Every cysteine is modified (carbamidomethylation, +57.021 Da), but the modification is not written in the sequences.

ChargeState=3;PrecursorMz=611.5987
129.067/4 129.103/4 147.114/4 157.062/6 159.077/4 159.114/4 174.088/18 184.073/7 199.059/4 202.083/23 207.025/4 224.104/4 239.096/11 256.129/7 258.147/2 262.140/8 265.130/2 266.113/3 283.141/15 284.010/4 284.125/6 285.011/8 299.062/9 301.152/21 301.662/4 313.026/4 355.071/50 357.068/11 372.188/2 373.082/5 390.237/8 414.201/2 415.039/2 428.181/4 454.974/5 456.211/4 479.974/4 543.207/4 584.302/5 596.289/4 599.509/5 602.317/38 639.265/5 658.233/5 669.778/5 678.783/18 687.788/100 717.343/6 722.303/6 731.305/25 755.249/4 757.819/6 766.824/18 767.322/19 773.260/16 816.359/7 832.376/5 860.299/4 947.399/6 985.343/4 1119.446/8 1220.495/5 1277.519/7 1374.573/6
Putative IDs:
- NSVASPGTGDDDDPDKDK	0.99
Share of listed intensity explained: 69% | Protein: Homeobox protein Meis2 (MEIS2, O14770) | Species: Homo sapiens | Neutral mass: 1831.774 Da | Residues whose order the peaks leave open: N1-S2, G9-D10, P14-D15
Annotated peaks: 129.103 is y1-H2O, 147.114 is y1, 159.077 is internal AS, 174.088 is a2, 184.073 is b2-H2O, 202.083 is b2, 256.129 is internal ASP, 258.147 is internal SVA, 262.140 is y2, 283.141 is b3-H2O, 284.125 is b3-NH3, 301.152 is b3, 301.662 is y5++, 372.188 is b4, 390.237 is y3, 428.181 is internal PGTGD, 456.211 is internal DPDK, 543.207 is internal PGTGDD, 584.302 is y5-H2O, 602.317 is y5, 639.265 is y12++, 678.783 is y13-H2O++, 687.788 is y13++, 717.343 is y6, 722.303 is y14-H2O++, 731.305 is y14++, 757.819 is y15-H2O++, 766.824 is y15++, 767.322 is y15++ isotope, 816.359 is y16++, 832.376 is y7, 947.399 is y8, 1119.446 is y10, 1220.495 is y11, 1277.519 is y12, 1374.573 is y13

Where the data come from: Sample species: Homo sapiens. Fragment ions were generated by HCD.